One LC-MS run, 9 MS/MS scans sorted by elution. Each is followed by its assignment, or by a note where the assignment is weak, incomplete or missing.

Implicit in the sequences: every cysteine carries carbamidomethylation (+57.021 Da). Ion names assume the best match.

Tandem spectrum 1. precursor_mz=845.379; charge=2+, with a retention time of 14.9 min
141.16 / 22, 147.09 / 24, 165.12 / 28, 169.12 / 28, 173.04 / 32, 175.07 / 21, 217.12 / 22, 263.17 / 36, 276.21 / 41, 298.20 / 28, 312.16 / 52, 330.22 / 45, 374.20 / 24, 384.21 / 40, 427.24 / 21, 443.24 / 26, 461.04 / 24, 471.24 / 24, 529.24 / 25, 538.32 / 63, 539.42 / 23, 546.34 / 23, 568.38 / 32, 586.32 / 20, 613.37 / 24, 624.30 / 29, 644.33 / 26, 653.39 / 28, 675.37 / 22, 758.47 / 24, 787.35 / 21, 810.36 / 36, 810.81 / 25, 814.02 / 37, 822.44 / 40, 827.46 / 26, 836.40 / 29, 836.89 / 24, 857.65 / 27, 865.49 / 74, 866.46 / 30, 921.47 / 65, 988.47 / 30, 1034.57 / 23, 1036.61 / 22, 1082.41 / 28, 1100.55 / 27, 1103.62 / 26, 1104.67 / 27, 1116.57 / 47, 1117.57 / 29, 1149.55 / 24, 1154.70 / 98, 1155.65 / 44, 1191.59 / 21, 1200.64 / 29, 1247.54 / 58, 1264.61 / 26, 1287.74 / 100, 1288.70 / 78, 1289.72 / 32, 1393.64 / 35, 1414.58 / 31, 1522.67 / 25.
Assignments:
ion	m/z
y1 +K	147.09
y5	624.30
y6 +Y	787.35
y8 +NS	988.47
y9 +Q	1116.57
y10 +M	1247.54
b3 +ISE	330.22
b4 +L	443.24
y2-NH3	217.12
b3-H2O	312.16
a2	173.04
a5	546.34
prec-H2O++	836.40
y9 M+1	1117.57
Possible peptides:
1. ISELMQNSYNEM(ox)SK (95%)
Elemental formula: C69H112N18O27S2 | Bonds covered: 7 of 13

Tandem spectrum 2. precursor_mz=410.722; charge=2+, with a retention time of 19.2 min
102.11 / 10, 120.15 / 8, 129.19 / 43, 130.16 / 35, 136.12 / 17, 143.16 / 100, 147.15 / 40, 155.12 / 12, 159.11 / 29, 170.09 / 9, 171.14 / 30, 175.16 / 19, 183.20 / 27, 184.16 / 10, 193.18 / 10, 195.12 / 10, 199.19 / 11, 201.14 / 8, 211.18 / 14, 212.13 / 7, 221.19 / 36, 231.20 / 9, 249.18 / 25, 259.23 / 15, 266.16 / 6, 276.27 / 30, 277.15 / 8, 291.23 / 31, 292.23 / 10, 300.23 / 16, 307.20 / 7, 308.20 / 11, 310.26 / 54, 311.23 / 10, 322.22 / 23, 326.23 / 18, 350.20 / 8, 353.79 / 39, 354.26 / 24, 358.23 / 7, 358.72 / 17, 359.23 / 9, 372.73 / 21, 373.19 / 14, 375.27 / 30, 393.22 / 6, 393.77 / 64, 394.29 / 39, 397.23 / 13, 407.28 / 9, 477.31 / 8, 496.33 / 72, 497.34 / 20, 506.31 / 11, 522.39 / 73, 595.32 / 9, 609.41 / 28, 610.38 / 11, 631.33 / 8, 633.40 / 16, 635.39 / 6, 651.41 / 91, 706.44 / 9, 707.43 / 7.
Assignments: none
Possible peptides: no reliable match

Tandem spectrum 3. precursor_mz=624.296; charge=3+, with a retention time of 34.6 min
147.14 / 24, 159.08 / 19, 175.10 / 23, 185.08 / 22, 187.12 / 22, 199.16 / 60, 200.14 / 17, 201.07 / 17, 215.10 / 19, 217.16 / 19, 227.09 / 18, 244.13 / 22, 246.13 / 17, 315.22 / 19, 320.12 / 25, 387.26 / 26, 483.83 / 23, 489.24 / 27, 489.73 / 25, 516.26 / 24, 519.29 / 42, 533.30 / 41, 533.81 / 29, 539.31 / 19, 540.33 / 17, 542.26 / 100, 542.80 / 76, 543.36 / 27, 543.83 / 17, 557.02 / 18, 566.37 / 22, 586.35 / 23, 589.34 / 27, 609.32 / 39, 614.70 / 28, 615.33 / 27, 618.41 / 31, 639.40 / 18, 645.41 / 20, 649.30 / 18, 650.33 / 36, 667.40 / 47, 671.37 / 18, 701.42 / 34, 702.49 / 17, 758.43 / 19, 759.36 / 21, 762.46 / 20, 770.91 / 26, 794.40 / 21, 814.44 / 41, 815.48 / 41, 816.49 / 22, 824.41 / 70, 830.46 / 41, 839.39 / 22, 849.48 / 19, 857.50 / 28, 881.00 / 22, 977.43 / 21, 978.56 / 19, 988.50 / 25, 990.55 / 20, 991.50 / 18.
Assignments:
ion	m/z
y1 +K	147.14
y5	539.31
y6 +Q	667.40
b4	533.30
y2-NH3	217.16
y6-H2O	649.30
y7-H2O	762.46
b3-NH3	387.26
b4-NH3	516.26
b7-H2O	830.46
b12-H2O++	701.42
prec-H2O+++	618.41
Possible peptides:
1. QFQELAMNEIQSSMSK (90%)
Elemental formula: C78H127N21O28S2 | Bonds covered: 4 of 15

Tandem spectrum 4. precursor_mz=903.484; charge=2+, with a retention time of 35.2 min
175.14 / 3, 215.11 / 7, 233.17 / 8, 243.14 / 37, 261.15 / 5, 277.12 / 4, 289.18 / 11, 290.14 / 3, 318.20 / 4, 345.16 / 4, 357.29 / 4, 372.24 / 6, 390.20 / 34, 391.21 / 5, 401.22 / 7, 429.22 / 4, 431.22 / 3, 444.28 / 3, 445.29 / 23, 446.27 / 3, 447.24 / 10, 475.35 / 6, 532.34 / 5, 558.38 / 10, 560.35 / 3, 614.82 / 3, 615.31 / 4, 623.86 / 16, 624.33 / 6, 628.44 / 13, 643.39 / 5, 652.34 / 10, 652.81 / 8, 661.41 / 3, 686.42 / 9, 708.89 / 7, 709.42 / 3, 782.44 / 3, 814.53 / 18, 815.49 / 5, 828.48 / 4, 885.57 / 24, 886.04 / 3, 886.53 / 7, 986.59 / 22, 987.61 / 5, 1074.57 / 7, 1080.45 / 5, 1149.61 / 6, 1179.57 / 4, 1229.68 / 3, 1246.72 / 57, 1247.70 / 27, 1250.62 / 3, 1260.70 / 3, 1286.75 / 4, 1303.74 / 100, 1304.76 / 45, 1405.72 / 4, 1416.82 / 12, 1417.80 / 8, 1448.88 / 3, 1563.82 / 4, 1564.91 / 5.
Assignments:
ion	m/z
y1 +R	175.14
y2 +N	289.18
y4 +GV	445.29
y5 +I	558.38
y6 +Q	686.42
y7 +Q	814.53
y8 +A	885.57
y9 +T	986.59
y10 +Y	1149.61
y11 +P	1246.72
y11++	623.86
y12 +G	1303.74
y12++	652.34
y13 +L	1416.82
y13++	708.89
y14 +F	1563.82
y14++	782.44
b2 +IE	243.14
b3 +F	390.20
b5 +LG	560.35
y11-NH3	1229.68
y12-NH3	1286.75
y12-H2O++	643.39
b3-H2O	372.24
a2	215.11
a4	475.35
a5	532.34
b3 M+1	391.21
y4 M+1	446.27
y7 M+1	815.49
y9 M+1	987.61
y11 M+1	1247.70
y12 M+1	1304.76
y13 M+1	1417.80
y14 M+1	1564.91
Possible peptides:
1. IEFLGPYTAQQIGVNR (99%)
Elemental formula: C82H128N22O24 | Bonds covered: 13 of 15

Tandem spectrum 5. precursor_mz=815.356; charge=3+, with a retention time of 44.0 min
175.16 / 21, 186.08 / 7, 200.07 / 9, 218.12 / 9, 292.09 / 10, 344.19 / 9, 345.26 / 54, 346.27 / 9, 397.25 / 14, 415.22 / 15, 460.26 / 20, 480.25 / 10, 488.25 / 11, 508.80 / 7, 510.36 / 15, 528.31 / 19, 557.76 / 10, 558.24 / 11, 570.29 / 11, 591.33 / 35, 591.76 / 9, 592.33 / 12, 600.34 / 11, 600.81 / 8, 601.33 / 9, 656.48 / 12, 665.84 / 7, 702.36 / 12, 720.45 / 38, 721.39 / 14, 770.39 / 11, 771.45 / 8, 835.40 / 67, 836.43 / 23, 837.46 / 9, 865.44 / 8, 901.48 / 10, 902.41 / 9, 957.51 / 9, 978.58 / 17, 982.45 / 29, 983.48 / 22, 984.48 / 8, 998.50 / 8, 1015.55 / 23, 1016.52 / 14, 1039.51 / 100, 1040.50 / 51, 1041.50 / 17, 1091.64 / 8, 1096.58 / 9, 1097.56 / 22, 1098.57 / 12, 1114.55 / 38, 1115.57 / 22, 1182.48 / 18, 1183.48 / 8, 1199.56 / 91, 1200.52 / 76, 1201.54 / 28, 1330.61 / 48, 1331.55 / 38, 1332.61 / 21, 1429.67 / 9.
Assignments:
ion	m/z
y1 +R	175.16
y3 +GL	345.26
y4 +D	460.26
y5 +M	591.33
y6 +E	720.45
y7 +D	835.40
y8 +F	982.45
y9 +G	1039.51
y10 +C	1199.56
y10++	600.34
y11 +M	1330.61
y11++	665.84
y12 +V	1429.67
b3 +GAA	200.07
b5 +GS	344.19
b6 +A	415.22
b7 +I	528.31
b8 +Q	656.48
b9 +N	770.39
b10 +M	901.48
b12 +NV	1114.55
b12++	558.24
y6-H2O	702.36
y10-NH3	1182.48
b6-H2O	397.25
b7-H2O	510.36
b11-NH3	998.50
b12-H2O	1096.58
b12-NH3	1097.56
b11 or y17++	1015.55
y6 M+1	721.39
y7 M+1	836.43
y8 M+1	983.48
y9 M+1	1040.50
b12-NH3 M+1	1098.57
b12 M+1	1115.57
y10-NH3 M+1	1183.48
y10 M+1	1200.52
y11 M+1	1331.55
Possible peptides:
1. GAAGSAIQNMNVMCGFDEMDGLR (99%)
Elemental formula: C98H158N30O35S4 | Bonds covered: 18 of 22

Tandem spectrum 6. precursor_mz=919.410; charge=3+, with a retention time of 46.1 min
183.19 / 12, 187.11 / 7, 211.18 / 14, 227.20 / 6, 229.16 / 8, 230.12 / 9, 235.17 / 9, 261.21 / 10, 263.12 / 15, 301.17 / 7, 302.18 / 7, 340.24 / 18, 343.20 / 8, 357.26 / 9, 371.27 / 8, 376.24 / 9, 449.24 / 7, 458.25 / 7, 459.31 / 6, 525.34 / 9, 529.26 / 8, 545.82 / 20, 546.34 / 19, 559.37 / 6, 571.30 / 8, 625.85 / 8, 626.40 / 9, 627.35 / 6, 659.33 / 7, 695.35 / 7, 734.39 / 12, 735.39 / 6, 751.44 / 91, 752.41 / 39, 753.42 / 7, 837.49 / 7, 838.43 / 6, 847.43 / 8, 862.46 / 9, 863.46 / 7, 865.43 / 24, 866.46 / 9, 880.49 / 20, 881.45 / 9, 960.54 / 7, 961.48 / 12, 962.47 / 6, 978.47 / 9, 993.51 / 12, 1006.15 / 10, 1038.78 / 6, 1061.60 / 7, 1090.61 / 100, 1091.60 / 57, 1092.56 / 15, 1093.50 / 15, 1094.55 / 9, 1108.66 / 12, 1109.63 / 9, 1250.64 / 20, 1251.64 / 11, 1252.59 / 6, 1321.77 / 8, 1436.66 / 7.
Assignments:
ion	m/z
y2 +NK	261.21
y4 +TY	525.34
y6 +PE	751.44
y6++	376.24
y7 +E	880.49
y8 +L	993.51
y9 +P	1090.61
y9++	545.82
y10 +C	1250.64
y10++	625.85
y11 +A	1321.77
y12 +D	1436.66
b2 +FD	263.12
b4 +AD	449.24
b6 +MD	695.35
b8 +GI	865.43
b9 +L	978.47
b10 +D	1093.50
y7-H2O	862.46
b8-H2O	847.43
b9-H2O	960.54
b9-NH3	961.48
a2	235.17
a8	837.49
y6-NH3 or b7-H2O	734.39
b8 M+1	866.46
y7 M+1	881.45
b9-NH3 M+1	962.47
y9 M+1	1091.60
b10 M+1	1094.55
y10 M+1	1251.64
Possible peptides:
1. FDADMDGILDINDACPLEPETYNK (99%)
Elemental formula: C118H178N28O44S2 | Bonds covered: 15 of 23

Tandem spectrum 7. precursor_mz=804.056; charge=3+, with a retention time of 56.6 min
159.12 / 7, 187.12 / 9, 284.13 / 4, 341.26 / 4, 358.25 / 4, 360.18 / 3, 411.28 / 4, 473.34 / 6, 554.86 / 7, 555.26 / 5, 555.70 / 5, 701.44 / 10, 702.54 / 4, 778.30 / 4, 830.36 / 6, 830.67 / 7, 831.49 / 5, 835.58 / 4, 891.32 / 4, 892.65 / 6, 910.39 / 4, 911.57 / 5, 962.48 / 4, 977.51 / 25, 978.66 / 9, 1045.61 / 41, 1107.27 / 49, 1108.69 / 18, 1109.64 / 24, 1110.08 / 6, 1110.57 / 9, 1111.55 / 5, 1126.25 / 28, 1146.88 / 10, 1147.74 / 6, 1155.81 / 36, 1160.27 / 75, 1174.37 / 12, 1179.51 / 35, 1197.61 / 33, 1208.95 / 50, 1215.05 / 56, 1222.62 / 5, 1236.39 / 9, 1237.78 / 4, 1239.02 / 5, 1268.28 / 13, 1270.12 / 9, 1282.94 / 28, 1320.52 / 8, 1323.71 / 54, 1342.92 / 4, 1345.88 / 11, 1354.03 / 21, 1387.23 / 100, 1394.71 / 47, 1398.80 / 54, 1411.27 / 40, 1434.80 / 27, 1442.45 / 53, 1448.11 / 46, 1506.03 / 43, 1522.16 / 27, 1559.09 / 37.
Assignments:
ion	m/z
y4	473.34
y6 +LD	701.44
y7 +E	830.67
y8 +F	977.51
b13	1320.52
b7-H2O	778.30
b8-H2O	891.32
b9-H2O	962.48
b11-H2O	1174.37
y6 M+1	702.54
y7 M+1	831.49
y8 M+1	978.66
Possible peptides:
1. SFGEMDEIAPDAGIFELDVNIK (90%)
Elemental formula: C107H164N24O37S | Bonds covered: 5 of 21

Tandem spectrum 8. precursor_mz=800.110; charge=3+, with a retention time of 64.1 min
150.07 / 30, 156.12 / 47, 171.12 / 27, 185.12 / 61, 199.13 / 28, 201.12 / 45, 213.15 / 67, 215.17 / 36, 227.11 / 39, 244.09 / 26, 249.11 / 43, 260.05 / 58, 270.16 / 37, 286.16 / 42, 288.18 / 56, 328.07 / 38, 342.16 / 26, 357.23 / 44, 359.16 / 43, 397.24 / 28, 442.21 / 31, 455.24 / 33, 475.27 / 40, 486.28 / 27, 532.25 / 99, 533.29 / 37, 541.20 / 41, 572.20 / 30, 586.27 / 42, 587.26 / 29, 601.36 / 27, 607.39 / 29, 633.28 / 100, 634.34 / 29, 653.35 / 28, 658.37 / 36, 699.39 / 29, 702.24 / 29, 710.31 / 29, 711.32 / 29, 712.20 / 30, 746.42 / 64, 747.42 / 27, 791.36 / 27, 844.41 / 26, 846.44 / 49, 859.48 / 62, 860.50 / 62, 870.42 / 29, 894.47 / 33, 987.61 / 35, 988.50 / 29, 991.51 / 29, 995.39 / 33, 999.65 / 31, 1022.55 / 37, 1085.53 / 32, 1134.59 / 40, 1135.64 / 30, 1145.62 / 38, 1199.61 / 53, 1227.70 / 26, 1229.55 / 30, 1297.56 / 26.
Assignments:
ion	m/z
y8	846.44
y11 +VTV	1145.62
b2 +VL	213.15
b3 +E	342.16
b4 +L	455.24
b9	894.47
y12-NH3	1227.70
a2	185.12
Possible peptides:
1. VLELPDAVGFLVVTVIEDSPASK (75%)

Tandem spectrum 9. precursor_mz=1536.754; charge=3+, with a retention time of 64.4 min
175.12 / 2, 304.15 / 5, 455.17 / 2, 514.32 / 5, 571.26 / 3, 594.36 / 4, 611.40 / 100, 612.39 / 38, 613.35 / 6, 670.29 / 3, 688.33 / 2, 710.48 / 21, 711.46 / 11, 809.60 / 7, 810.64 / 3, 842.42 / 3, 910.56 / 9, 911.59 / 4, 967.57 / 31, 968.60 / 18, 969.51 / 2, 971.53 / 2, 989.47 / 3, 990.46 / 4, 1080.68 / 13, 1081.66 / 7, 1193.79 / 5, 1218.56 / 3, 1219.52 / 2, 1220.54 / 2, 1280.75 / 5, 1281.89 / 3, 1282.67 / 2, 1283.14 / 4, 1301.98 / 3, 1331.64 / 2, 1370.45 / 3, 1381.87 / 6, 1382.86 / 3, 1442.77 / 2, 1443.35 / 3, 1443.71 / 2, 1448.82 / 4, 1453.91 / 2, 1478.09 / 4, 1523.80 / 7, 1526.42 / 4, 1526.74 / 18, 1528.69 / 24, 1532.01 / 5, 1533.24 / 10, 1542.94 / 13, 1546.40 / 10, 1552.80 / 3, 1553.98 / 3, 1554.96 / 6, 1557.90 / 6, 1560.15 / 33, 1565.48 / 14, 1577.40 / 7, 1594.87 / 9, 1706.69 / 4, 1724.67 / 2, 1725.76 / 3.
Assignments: none
Possible peptides: not identified

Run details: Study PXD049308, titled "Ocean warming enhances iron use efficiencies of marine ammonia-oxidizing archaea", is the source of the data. Species of origin: Nitrosopumilus maritimus SCM1. Digest: trypsin. The mass spectrometer was Orbitrap Fusion. Fragment masses are of low resolution, good to about 0.5 m/z.